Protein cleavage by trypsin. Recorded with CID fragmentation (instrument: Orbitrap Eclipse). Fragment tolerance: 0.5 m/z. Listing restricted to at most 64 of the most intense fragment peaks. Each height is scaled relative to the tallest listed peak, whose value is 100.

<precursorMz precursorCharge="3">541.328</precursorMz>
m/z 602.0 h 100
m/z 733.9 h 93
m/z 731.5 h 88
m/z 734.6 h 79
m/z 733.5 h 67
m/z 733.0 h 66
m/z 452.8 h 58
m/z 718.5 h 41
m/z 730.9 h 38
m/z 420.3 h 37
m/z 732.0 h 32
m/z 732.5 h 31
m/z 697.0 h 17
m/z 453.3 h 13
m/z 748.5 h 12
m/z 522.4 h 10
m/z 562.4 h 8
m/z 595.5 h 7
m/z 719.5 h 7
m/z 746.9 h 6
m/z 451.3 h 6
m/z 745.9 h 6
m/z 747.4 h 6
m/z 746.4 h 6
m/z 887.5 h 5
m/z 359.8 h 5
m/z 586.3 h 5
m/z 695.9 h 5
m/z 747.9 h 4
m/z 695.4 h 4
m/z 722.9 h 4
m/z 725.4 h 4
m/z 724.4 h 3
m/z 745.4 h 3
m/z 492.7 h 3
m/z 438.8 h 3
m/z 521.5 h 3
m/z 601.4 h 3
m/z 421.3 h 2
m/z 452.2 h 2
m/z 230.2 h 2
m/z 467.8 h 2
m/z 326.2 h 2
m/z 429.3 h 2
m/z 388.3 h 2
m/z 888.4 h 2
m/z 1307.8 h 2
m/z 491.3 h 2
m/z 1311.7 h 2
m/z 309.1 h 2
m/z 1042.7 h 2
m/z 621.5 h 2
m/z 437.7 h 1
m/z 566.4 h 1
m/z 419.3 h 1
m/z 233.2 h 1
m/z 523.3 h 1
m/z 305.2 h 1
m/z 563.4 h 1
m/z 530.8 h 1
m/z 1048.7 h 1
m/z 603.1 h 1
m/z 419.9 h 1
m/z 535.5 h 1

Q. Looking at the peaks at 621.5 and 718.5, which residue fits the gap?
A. The peaks are 97.0 apart, matching proline (P) with residue mass 97.1.

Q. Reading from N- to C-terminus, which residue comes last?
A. Lysine, written K.

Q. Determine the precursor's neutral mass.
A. The value is 1620.962 Da, the product of (m/z − 1.00728) and 3.

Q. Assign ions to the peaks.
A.
y8^2+: 602.0
b5^2+: 452.8
y4: 718.5
b1: 420.3
b4: 748.5
y2: 522.4
b3: 562.4
y4 13C: 719.5
y1: 451.3
b5-17: 887.5
y4^2+: 359.8
b8^2+: 586.3
b1 13C: 421.3
y1 13C: 452.2
b5-17 13C: 888.4
b2: 491.3
y3: 621.5
y2 13C: 523.3
b3 13C: 563.4

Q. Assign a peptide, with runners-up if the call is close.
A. (tmtpro)-DAAWRPVAK(tmtpro), 0.99

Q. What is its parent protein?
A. Secreted subtilisin-like protease (KY5_1732, A0A291Q4P7), residues 222 to 230.

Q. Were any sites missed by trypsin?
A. Zero missed sites.

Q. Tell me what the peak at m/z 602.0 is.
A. m/z 602.0 is identified as y8^2+, representing the last 8 residues (AAWRPVAK), charge 2+.

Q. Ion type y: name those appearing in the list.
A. y1, y2, y3, y4 and y8.